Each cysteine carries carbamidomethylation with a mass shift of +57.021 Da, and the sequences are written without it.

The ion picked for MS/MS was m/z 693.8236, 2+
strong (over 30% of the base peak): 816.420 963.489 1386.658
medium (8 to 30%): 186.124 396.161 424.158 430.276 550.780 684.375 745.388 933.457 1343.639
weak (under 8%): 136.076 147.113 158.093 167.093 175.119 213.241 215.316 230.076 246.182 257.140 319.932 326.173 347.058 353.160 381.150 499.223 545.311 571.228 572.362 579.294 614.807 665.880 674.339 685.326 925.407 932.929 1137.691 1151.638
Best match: (carb)-DAGHFAAEDIAAR
Conf.: probable
PTMs: carbamylation on the N-terminus
Chemical formula: C58H87N19O21
Explained intensity: 62%
Backbone bonds with an ion: 10 of 12
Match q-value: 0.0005
Neutral mass: 1385.633 Da
Peak annotations:
y1-NH3+: 158.093
y1+: 175.119
b2+: 230.076
a4+: 396.161
b4+: 424.158
y4+: 430.276
y5+: 545.311
y10++: 550.780
b5+: 571.228
y11++: 579.294
y12++: 614.807
y6+: 674.339
y7+: 745.388
y8+: 816.420
y9+: 963.489

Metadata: Organisms in this study: Spodoptera frugiperda and Trichoplusia ni. Sample details: strain: High Five; material: cells; extract: tryptic peptides, high pH reversed-phase prefractionated; method: MaxQuant Andromeda peak list, HCD FTMS. Digested with trypsin. Processing: isotope clusters collapsed and converted to charge 1; other peaks left as measured.